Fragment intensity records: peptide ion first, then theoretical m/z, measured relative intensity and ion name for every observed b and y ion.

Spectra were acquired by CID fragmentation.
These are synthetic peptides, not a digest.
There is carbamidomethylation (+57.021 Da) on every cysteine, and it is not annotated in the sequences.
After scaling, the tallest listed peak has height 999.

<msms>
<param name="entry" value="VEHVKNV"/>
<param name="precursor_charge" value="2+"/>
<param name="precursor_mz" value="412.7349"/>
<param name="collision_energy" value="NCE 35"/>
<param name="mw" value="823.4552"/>
<Mz>229.118 230.150 232.129 297.174 298.679 354.195 360.224 363.201 366.177 459.293 465.246 593.341 596.352 707.383 725.394</Mz>
<I>210 10 80 20 999 290 130 500 210 180 140 110 490 40 90</I>
<ion>"b2" "y4 2+" "y2" "b5 2+" "y5 2+" "b6 2+" "y3" "y6 2+" "b3" "y4" "b4" "b5" "y5" "b6" "y6"</ion>
</msms>

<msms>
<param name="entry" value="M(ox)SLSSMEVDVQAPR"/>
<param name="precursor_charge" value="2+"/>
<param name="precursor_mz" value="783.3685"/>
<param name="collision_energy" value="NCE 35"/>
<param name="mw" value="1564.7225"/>
<Mz>235.075 272.172 343.209 348.159 435.191 457.241 471.267 522.223 570.336 609.793 653.263 666.335 685.363 709.851 881.374 913.474 996.401 1044.514 1095.470 1131.546 1218.578 1223.528 1294.565 1331.662 1391.618 1418.694</Mz>
<I>80 330 529 260 120 20 649 40 739 20 140 70 999 30 240 839 330 440 330 509 739 440 380 110 20 50</I>
<ion>"b2" "y2" "y3" "b3" "b4" "y8 2+" "y4" "b5" "y5" "y11 2+" "b6" "y12 2+" "y6" "y13 2+" "b8" "y8" "b9" "y9" "b10" "y10" "y11" "b11" "b12" "y12" "b13" "y13"</ion>
</msms>

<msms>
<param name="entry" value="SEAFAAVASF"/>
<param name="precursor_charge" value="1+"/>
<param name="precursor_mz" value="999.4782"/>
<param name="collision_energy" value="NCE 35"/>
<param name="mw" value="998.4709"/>
<Mz>494.261 506.225 565.298 577.262 676.330 712.366 747.367 783.404 834.399</Mz>
<I>30 30 40 160 589 60 699 50 999</I>
<ion>"y5" "b5" "y6" "b6" "b7" "y7" "b8" "y8" "b9"</ion>
</msms>

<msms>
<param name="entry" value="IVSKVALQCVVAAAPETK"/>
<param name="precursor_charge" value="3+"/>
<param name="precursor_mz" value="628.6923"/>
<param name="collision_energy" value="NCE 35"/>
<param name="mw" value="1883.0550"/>
<Mz>213.160 248.160 299.700 300.192 344.187 356.242 393.721 420.271 428.287 443.256 474.256 500.286 523.271 527.355 545.293 549.821 587.300 598.392 599.355 616.330 634.873 643.842 670.392 679.361 687.367 705.911 711.476 728.895 754.437 786.436 792.943 818.958 836.459 839.535 869.482 885.504 999.566 1045.535 1098.634</Mz>
<I>20 20 10 20 20 10 100 30 40 20 480 150 70 70 360 320 70 170 999 639 80 40 440 10 629 759 100 60 20 599 50 40 230 70 100 130 50 30 120</I>
<ion>"b2" "y2" "b6 2+" "b3" "y7 2+" "b7 2+" "y8 2+" "b8 2+" "b4" "y9 2+" "y4" "b9 2+" "y10 2+" "b5" "y5" "b10 2+" "y11 2+" "b6" "b11 2+" "y6" "b12 2+" "y12 2+" "b13 2+" "y13 2+" "y7" "b14 2+" "b7" "y14 2+" "b15 2+" "y8" "y15 2+" "b16 2+" "y16 2+" "b8" "b17 2+" "y9" "b9" "y10" "b10"</ion>
</msms>